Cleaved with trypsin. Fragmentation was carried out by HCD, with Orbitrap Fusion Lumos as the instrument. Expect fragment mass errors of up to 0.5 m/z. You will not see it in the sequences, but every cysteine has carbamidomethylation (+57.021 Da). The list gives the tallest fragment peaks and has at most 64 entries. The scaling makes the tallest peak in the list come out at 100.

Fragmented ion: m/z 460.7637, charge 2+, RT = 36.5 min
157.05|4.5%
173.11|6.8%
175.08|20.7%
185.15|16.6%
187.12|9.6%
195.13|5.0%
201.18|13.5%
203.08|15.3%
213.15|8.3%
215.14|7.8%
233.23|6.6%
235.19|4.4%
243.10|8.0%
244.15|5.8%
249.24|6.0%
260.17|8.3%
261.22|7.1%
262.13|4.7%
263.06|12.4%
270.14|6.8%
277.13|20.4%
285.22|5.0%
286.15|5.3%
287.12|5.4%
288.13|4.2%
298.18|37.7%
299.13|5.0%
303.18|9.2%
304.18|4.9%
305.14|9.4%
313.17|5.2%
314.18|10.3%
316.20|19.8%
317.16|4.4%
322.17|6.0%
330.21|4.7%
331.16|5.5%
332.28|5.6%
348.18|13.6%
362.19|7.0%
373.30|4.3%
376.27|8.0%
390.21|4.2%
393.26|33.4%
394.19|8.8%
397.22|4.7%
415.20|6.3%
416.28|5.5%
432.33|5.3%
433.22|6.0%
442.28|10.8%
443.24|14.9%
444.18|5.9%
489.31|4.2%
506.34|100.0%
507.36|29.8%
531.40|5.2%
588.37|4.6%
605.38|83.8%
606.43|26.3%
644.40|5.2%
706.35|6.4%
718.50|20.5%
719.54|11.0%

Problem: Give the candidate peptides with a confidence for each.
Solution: DSLVLAFR, almost certain

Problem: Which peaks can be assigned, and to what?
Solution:
mz,ion
322.17,y2
393.26,y3
506.34,y4
605.38,y5
303.18,y5++
718.50,y6
203.08,b2
316.20,b3
415.20,b4
305.14,y2-NH3
376.27,y3-NH3
489.31,y4-NH3
588.37,y5-NH3
185.15,b2-H2O
298.18,b3-H2O
397.22,b4-H2O
175.08,a2 or y1
394.19,y3 isotope
507.36,y4 isotope
606.43,y5 isotope
719.54,y6 isotope

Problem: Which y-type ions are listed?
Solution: y2, y3, y4, y5 and y6.

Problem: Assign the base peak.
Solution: m/z 506.34 is labelled y4, which refers to the last 4 residues (LAFR), charge 1+.

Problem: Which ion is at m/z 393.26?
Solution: m/z 393.26 is identified as y3, representing the last 3 residues (AFR), charge 1+.

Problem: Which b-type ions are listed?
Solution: b2, b3 and b4.